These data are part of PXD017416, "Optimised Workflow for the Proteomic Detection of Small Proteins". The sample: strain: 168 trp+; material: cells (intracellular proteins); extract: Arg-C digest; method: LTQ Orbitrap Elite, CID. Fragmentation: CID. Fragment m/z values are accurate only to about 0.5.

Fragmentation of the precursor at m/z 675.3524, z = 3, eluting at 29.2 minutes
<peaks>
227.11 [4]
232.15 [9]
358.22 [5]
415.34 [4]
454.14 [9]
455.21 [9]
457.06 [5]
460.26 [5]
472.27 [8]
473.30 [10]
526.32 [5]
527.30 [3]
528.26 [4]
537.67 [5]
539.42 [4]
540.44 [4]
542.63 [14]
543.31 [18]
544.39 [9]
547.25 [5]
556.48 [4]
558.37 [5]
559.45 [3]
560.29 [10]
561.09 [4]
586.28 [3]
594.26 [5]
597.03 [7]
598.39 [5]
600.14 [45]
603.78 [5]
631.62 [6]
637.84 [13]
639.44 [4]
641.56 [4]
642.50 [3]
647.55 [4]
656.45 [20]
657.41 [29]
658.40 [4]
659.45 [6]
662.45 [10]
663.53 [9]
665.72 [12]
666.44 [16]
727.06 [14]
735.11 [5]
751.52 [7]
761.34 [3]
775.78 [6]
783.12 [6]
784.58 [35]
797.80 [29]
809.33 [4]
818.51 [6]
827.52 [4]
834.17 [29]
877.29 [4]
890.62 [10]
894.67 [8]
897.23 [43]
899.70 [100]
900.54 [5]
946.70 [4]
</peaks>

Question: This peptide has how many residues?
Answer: The peptide has 18 residues.

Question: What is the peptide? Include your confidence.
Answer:
1. IIMVDSYKKQGVSDLDGR: 99%

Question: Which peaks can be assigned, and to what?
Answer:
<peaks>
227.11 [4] b2
232.15 [9] y2
358.22 [5] b3
415.34 [4] n/a
454.14 [9] n/a
455.21 [9] b12+++
457.06 [5] n/a
460.26 [5] y4
472.27 [8] n/a
473.30 [10] n/a
526.32 [5] n/a
527.30 [3] n/a
528.26 [4] n/a
537.67 [5] n/a
539.42 [4] n/a
540.44 [4] n/a
542.63 [14] n/a
543.31 [18] n/a
544.39 [9] n/a
547.25 [5] n/a
556.48 [4] n/a
558.37 [5] n/a
559.45 [3] n/a
560.29 [10] b15+++
561.09 [4] n/a
586.28 [3] n/a
594.26 [5] n/a
597.03 [7] n/a
598.39 [5] n/a
600.14 [45] y16+++
603.78 [5] n/a
631.62 [6] n/a
637.84 [13] y17+++
639.44 [4] n/a
641.56 [4] n/a
642.50 [3] n/a
647.55 [4] n/a
656.45 [20] n/a
657.41 [29] n/a
658.40 [4] n/a
659.45 [6] b6
662.45 [10] y6
663.53 [9] n/a
665.72 [12] n/a
666.44 [16] n/a
727.06 [14] y13++
735.11 [5] n/a
751.52 [7] n/a
761.34 [3] y7
775.78 [6] n/a
783.12 [6] b14++
784.58 [35] y14++
797.80 [29] n/a
809.33 [4] n/a
818.51 [6] y8
827.52 [4] n/a
834.17 [29] y15++
877.29 [4] n/a
890.62 [10] y16-H2O++
894.67 [8] n/a
897.23 [43] b16++
899.70 [100] y16++
900.54 [5] n/a
946.70 [4] n/a
</peaks>